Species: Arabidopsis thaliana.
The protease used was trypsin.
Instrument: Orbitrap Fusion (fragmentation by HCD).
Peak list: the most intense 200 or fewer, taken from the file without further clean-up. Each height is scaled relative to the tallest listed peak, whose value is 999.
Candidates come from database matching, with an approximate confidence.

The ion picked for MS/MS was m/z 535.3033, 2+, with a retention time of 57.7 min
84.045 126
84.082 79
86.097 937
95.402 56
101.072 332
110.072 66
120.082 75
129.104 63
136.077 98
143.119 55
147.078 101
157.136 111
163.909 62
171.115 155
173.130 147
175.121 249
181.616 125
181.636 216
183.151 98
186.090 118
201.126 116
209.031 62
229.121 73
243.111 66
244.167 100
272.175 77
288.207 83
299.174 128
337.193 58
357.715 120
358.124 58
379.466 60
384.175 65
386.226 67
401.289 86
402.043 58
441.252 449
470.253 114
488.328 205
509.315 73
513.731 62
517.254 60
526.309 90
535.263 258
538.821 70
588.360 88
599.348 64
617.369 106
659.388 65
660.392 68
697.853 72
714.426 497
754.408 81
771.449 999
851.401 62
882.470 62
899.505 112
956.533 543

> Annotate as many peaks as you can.
y1+ +R at 175.12, y2+ +L at 288.21, y3+ +L at 401.29, y4+ +S at 488.33, y5+ +E at 617.37, y6+ +P at 714.43, y6++ at 357.72, y7+ +G at 771.45, y7++ at 386.23, y8+ +Q at 899.51, y9+ +G at 956.53, b2+ +IG at 171.12, b3+ +Q at 299.17, y8-NH3+ at 882.47, y8-H2O++ at 441.25, y9-NH3++ at 470.25, a2+ at 143.12, prec-H2O++ at 526.31, internal SL-CO at 173.13, internal GQ at 186.09, internal SL at 201.13, internal GQG at 243.11, imm. E-H2O at 84.05, imm. L/I at 86.10, imm. Q at 101.07

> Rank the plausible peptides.
IGQGPESLLR
Conf.: firm

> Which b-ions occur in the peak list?
b2 and b3.

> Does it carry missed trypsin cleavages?
No site was missed.